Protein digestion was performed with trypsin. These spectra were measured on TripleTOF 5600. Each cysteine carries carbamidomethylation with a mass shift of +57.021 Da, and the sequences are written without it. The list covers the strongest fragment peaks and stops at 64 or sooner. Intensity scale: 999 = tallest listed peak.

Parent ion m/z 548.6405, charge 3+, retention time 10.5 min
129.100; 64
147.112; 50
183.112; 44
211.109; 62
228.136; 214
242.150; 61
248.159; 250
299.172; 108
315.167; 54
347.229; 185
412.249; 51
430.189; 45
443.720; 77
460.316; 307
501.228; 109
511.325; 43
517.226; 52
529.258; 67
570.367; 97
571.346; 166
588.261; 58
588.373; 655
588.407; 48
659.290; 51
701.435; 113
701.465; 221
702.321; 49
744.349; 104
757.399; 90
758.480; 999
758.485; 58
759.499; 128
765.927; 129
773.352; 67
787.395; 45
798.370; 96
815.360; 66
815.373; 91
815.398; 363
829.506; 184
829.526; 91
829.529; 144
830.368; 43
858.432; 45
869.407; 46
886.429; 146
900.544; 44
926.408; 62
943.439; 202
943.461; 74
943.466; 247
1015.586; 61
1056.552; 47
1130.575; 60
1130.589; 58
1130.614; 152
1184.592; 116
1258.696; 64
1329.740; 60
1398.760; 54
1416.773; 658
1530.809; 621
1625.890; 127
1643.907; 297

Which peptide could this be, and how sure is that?
INSAKDDAAGLQIATR 0.90

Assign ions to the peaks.
211.109	b2-17
228.136	b2
242.150	internal AGL
299.172	internal GLQ
315.167	b3
443.720	b9^2+
701.435	y6
744.349	b7
757.399	y15-17^2+
787.395	a8
798.370	b8-17
815.398	b8
829.506	y8
858.432	a9
869.407	b9-17
886.429	b9
900.544	y9
926.408	b10-17
943.439	b10
1056.552	b11
1130.575	y11
1184.592	b12
1258.696	y12
1329.740	y13
1398.760	y14-18
1416.773	y14
1530.809	y15

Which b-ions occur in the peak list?
b2, b3, b7, b8, b9, b10, b11 and b12.

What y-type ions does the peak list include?
y6, y8, y9, y11, y12, y13, y14 and y15.